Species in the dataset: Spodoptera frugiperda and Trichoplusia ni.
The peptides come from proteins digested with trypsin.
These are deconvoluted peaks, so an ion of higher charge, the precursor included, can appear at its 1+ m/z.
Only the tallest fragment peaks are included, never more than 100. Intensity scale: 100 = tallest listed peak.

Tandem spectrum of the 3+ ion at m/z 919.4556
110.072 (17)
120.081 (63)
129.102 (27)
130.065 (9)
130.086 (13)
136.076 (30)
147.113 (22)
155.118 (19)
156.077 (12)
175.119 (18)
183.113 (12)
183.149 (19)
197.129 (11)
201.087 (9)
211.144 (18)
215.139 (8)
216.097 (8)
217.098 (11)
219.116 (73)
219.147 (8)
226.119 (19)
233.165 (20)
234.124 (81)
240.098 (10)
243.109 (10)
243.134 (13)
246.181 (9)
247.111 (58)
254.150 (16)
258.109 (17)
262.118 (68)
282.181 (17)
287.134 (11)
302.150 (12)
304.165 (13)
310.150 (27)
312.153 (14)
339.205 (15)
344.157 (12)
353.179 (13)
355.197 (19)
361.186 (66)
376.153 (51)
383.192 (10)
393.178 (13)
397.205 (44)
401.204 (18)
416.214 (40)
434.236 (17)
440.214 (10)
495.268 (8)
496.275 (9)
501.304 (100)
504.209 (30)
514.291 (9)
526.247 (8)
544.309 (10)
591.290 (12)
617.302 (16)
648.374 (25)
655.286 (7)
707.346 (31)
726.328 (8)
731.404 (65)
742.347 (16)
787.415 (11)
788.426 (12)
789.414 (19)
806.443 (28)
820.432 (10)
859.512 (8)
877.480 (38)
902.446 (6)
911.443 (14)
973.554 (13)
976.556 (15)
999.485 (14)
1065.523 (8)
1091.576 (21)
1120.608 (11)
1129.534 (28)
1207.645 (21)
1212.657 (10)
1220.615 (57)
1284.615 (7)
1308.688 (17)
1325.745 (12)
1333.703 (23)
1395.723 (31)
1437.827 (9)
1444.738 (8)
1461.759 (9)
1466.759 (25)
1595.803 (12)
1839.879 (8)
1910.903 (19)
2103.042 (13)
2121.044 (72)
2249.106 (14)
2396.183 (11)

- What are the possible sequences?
  1. NFVFGAPLADEEASTSFNKPTVSATR (firm)

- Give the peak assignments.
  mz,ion
234.12,a(2)
2121.04,y(20)
262.12,b(2)
361.19,b(3)
731.40,y(7)
120.08,F immonium
397.21,internal PLAD
1395.72,y(13)
1466.76,y(14)
1207.65,y(11)
226.12,internal GAP
1910.90,y(18)
175.12,y(1)
1308.69,y(12)
282.18,internal APL
434.24,y(4)
339.21,internal GAPL
911.44,y(17)-H2O++
2249.11,y(22)
2103.04,y(20)-H2O
304.17,internal VFG
1595.80,y(15)
344.16,b(3)-NH3
2396.18,y(23)
1120.61,y(10)
526.25,internal PLADE
1839.88,y(17)

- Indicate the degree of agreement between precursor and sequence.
  Using the theoretical m/z of 919.4557, one obtains an error of -0.1 ppm.